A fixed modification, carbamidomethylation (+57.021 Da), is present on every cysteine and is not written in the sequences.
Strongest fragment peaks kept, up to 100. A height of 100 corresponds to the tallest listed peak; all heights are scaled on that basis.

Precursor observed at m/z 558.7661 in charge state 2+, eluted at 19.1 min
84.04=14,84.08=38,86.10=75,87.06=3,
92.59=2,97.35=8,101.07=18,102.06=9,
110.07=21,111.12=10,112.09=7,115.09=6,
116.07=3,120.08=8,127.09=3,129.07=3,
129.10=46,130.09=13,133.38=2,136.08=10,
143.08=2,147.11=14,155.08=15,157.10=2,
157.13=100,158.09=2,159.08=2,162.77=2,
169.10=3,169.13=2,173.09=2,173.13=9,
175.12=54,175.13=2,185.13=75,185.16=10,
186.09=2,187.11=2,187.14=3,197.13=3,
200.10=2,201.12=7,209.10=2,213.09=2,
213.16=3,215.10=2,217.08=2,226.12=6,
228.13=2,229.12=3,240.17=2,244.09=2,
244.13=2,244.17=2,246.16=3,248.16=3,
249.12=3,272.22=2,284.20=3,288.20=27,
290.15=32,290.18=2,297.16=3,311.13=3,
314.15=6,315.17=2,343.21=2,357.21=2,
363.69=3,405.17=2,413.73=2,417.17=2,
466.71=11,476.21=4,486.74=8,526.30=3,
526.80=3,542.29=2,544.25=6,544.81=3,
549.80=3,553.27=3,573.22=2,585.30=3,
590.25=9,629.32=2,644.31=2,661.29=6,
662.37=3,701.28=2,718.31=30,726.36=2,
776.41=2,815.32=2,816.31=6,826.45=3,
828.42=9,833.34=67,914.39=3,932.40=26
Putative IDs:
1) AIVDGANADDR [99%]
Modifications: none | Formula: C44H73N15O19 | Theoretical neutral mass: 1115.5207 Da | Intensity explained: 59% | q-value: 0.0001 | Neutral mass: 1115.518 Da | Order not shown by the fragments: A1-I2
Peak identities: 86.10 = immonium L/I | 87.06 = immonium N | 101.07 = GA-CO internal | 112.09 = immonium R-NH3 | 129.07 = GA internal | 157.13 = a2 | 158.09 = y1-NH3 | 175.12 = y1 | 185.13 = b2 | 185.16 = IV-CO internal | 186.09 = AN internal | 187.11 = VD-CO internal | 213.16 = IV internal | 215.10 = VD internal | 244.09 = DGA internal | 284.20 = b3 | 290.15 = y2 | 314.15 = GANA internal | 405.17 = y3 | 417.17 = y8++ | 466.71 = y9++ | 476.21 = y4 | 573.22 = y5-NH3 | 590.25 = y5 | 661.29 = y6 | 701.28 = y7-NH3 | 718.31 = y7 | 815.32 = y8-H2O | 816.31 = y8-NH3 | 833.34 = y8 | 914.39 = y9-H2O | 932.40 = y9

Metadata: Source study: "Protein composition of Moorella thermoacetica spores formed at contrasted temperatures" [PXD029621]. The analysed material came from Moorella thermoacetica ATCC 39073. The peptides result from digestion with trypsin. Run on Exactive Plus, fragmented with HCD.